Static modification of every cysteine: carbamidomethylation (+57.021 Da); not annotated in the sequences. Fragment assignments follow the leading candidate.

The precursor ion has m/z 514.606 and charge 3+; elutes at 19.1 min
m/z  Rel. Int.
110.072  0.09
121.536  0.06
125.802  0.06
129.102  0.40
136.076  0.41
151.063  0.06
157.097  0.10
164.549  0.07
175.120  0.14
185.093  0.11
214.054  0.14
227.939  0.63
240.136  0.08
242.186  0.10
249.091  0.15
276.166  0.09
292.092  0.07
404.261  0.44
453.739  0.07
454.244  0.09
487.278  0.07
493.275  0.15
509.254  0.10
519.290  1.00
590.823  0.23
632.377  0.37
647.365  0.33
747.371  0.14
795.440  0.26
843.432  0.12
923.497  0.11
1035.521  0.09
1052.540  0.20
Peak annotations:
mz,ion
175.120,y1 +R
276.166,y2 +T
404.261,y3 +K
519.290,y4 +D
632.377,y5 +I
795.440,y6 +Y
923.497,y7 +Q
1052.540,y8 +E
590.823,y9 2+ +K
647.365,y10 2+ +L
249.091,b2 +TM(+15.99)
747.371,b6
453.739,y7-NH3 2+
1035.521,y8-NH3
185.093,b2-CH4SO
493.275,prec-CH4SO 3+
242.186,internal-LK
136.076,imm. Y
Proposed sequence: TM(+15.99)LKEQYIDKTR - 99%
Mods: oxidation on M2; Elemental formula: C66H112N18O22S; Calculated mass: 1540.7919 Da; Share of listed intensity explained: 67%; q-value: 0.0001; Precursor neutral mass: 1540.796 Da; Residues whose order the peaks leave open: T1-M2

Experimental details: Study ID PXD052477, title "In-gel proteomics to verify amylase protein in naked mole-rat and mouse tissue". Species listed for the study: Mus musculus and Heterocephalus glaber. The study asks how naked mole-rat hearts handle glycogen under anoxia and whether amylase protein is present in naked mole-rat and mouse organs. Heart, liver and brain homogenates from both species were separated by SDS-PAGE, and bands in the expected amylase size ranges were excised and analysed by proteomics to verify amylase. Protein cleavage by trypsin. The instrument in this experiment was Orbitrap Exploris 480; ions were fragmented by HCD.